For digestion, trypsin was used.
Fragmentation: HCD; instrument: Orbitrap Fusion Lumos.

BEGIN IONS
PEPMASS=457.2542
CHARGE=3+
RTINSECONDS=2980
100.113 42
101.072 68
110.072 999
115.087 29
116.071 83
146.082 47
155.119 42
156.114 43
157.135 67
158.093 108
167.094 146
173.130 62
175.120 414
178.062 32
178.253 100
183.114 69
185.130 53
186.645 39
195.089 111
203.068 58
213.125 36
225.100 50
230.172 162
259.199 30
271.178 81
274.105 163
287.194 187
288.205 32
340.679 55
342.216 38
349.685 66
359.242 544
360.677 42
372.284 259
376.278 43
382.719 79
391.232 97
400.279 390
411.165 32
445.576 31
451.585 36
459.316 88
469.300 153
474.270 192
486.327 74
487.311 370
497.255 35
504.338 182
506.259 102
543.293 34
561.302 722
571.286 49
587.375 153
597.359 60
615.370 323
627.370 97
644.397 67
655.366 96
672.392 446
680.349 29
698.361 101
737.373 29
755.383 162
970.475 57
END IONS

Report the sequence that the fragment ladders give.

The precursor has m/z 457.2542 and charge 3+, which gives a neutral mass of 1368.741 Da.

y ladder as read from the C-terminus, with water plus a proton (19.018) as the base:
y1 175.120: +156.102 = R
y2 288.205: +113.085 = L/I
y3 359.242: +71.037 = A
y4 474.270: +115.028 = D
y5 561.302: +87.032 = S
y6 698.361: +137.059 = H
y7 755.383: +57.022 = G
y9 970.475: +215.092 = maybe N + T, or Q + S; order not shown
Gap between the last y ion and the whole peptide (MH+): 399.27 = maybe A + V, or G + L/I, after taking off the terminal +229.16; order not shown

b ions, from the N-terminus, starting at a proton (1.007):
b1 287.194: +286.187 = G with the terminal +229.16
b2 400.279: +113.085 = L/I
b3 487.311: +87.032 = S
b4 615.370: +128.059 = Q
b5 672.392: +57.022 = G

Match: [+229.1629]-GISQGHSDALR, calculated mass 1368.731 Da. The masses do not tell L from I, so that choice is not read from the ladders.

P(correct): 0.99
Annotated peaks: 101.072 is imm(Q); 110.072 is imm(H); 157.135 is AL-CO internal; 158.093 is y1-NH3; 167.094 is GH-CO internal; 175.120 is y1; 185.130 is AL internal; 195.089 is GH internal; 203.068 is SD internal; 225.100 is HS internal; 230.172 is intact tag; 259.199 is a1; 271.178 is y2-NH3; 274.105 is SDA internal; 287.194 is b1; 288.205 is y2; 340.679 is y6-H2O++; 342.216 is y3-NH3; 349.685 is y6++; 359.242 is y3; 372.284 is a2; 400.279 is b2; 411.165 is HSDA internal; 459.316 is a3; 469.300 is b3-H2O; 474.270 is y4; 487.311 is b3; 497.255 is b8-H2O++; 506.259 is b8++; 543.293 is y5-H2O; 561.302 is y5; 587.375 is a4; 597.359 is b4-H2O; 615.370 is b4; 644.397 is a5; 655.366 is b5-NH3; 672.392 is b5; 680.349 is y6-H2O; 698.361 is y6; 737.373 is y7-H2O; 755.383 is y7; 970.475 is y9